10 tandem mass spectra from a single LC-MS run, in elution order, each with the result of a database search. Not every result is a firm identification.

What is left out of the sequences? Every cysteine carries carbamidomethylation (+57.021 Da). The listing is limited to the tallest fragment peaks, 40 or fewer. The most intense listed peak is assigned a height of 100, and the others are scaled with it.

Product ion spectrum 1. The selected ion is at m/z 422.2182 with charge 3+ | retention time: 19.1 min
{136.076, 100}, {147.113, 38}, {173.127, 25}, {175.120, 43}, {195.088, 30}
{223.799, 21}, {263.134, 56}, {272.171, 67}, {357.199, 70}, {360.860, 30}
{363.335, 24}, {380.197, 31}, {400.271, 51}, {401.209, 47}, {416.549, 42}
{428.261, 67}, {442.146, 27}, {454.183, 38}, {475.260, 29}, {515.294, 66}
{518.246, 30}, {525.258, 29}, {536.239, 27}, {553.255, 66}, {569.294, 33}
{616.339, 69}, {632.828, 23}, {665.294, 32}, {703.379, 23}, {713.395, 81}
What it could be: unassigned

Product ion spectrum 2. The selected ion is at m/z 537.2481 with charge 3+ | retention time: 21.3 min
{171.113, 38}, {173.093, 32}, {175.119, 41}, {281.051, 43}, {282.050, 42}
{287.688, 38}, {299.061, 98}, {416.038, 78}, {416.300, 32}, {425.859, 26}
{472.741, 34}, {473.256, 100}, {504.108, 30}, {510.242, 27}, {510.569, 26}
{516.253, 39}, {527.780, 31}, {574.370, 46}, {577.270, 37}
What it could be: no peptide assigned

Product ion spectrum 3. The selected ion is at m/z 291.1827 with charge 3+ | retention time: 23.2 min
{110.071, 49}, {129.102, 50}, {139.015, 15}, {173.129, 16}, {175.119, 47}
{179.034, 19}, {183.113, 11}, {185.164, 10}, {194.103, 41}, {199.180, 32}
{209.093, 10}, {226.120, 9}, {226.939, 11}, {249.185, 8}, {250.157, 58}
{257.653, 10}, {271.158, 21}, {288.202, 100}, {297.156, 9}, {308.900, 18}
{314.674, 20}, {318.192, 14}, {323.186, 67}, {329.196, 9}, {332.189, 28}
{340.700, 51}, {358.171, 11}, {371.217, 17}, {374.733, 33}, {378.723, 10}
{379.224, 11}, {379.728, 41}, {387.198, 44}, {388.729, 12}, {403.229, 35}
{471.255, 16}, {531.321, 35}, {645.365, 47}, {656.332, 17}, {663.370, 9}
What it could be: unknown

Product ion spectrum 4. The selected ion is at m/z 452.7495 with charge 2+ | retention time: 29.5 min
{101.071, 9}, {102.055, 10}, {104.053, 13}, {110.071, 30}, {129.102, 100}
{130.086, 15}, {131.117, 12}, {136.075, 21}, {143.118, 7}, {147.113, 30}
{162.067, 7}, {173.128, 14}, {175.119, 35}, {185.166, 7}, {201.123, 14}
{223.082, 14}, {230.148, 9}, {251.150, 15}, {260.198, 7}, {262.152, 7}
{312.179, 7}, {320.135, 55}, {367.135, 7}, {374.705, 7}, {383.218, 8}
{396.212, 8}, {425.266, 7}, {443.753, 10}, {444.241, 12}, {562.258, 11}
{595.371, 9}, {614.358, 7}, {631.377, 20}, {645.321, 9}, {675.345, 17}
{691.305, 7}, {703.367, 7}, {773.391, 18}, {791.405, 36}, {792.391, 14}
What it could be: no reliable match

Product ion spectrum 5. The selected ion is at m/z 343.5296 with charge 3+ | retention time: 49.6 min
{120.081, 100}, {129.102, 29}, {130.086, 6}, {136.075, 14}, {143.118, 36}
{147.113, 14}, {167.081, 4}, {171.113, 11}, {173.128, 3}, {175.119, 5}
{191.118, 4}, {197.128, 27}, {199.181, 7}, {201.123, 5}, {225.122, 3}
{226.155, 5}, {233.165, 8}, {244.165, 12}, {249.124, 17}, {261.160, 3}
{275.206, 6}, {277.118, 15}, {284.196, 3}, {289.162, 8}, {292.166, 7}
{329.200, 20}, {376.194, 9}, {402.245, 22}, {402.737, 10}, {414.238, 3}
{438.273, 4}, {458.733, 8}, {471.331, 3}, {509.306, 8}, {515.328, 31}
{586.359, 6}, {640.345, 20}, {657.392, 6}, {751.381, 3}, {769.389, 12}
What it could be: not identified

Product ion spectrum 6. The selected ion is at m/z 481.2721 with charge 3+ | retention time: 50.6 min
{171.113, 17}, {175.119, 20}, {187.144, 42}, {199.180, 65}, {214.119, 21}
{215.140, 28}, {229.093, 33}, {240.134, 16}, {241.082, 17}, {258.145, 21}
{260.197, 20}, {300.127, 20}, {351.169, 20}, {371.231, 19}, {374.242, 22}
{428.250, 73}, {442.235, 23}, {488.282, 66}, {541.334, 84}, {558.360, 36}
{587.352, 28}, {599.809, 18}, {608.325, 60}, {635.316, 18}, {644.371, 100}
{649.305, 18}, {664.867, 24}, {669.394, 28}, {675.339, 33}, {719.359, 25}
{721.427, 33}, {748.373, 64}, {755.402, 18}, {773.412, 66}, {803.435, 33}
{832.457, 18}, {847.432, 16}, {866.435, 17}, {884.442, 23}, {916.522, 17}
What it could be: {"KELGLQEGVNNLK": 0.90}
Molecular formula: C62H108N18O21
What each peak is: 171.113 is internal LG; 214.119 is internal VN; 229.093 is internal NN; 240.134 is b2-H2O+; 258.145 is b2+; 260.197 is y2+; 371.231 is b3+; 374.242 is y3+; 428.250 is b4+; 442.235 is y8-H2O++; 488.282 is y4+; 541.334 is b5+; 587.352 is y5+; 644.371 is y6+; 669.394 is b6+; 755.402 is y7-H2O+; 773.412 is y7+; 884.442 is y8-NH3+

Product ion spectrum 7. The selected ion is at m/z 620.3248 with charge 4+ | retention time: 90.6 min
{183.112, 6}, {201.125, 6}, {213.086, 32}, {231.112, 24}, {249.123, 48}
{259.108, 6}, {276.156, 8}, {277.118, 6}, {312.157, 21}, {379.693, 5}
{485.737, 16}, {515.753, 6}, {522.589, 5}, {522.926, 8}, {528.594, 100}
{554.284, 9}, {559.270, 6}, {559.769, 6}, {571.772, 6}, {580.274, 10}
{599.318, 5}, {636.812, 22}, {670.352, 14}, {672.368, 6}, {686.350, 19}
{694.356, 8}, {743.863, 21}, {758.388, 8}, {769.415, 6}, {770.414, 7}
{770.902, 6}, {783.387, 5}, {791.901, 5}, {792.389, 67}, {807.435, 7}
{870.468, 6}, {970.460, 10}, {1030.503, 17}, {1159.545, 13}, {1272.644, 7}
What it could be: unknown
Some peaks fit a peptide that may have been co-isolated: EFPDVLECTVSHAVEK/3 at m/z 620.63, with 276.156 is y2+; 277.118 is b2+; 670.352 is y6+; 769.415 is y7+; 870.468 is y8+; 1030.503 is y9+; 1159.545 is y10+

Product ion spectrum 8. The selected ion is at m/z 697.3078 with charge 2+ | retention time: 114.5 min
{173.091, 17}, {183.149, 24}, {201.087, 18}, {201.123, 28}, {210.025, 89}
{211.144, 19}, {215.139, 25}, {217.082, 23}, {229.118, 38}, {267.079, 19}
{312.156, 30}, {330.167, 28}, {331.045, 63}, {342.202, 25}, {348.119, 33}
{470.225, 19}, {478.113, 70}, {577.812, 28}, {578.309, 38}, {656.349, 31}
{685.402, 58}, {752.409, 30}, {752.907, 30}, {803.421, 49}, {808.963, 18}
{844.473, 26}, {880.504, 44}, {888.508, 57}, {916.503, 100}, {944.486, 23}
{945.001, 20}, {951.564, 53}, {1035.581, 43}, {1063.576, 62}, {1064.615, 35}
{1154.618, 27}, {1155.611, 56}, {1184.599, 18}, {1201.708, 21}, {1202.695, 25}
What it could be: no peptide assigned

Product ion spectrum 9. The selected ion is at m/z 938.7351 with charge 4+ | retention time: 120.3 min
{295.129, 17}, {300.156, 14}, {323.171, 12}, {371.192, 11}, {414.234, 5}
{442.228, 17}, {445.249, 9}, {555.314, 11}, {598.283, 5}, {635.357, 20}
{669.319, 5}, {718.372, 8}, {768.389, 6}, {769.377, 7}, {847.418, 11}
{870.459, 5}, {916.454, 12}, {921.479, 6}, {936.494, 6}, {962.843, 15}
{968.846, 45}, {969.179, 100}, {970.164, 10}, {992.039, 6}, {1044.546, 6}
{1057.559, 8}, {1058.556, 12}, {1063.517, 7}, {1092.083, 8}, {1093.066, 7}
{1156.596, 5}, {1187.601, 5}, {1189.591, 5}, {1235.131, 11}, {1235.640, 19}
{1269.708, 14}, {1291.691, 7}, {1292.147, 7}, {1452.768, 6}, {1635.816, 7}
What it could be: none found
Some peaks fit a peptide that may have been co-isolated: AEVAAIYEPPQIGTQNSLELLEDPKAEVVDEIAAK/4 at m/z 938.49, with 300.156 is b3+; 371.192 is b4+; 442.228 is b5+; 555.314 is b6+; 718.372 is b7+; 847.418 is b8+; 1269.708 is y12+

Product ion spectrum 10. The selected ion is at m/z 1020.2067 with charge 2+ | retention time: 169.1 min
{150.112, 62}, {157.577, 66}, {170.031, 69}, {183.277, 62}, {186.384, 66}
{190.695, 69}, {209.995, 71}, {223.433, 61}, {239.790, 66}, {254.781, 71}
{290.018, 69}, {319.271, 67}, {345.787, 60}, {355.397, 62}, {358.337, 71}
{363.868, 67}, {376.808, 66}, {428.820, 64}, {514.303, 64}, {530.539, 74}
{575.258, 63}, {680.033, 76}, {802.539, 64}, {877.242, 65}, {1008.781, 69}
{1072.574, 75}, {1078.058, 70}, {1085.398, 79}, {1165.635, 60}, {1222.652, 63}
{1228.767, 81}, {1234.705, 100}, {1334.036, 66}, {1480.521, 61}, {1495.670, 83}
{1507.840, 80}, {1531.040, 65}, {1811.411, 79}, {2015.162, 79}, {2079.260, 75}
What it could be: none found

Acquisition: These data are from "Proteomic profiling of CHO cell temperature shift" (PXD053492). Material from Cricetulus griseus was analysed. The study asks how lowering culture temperature changes the proteome of a monoclonal antibody-producing CHO-K1 cell line. Shake-flask cultures were grown at 37 °C, and after 48 h some flasks were shifted to 31 °C while the others stayed at 37 °C. Cells were sampled for label-free LC-MS/MS proteomics. The sample: strain: CHO-K1 (monoclonal antibody producing); material: cells; medium: SFM-II; treatment: 37 °C (no shift). Enzyme used for proteolysis: trypsin. Acquired on Orbitrap Eclipse with HCD.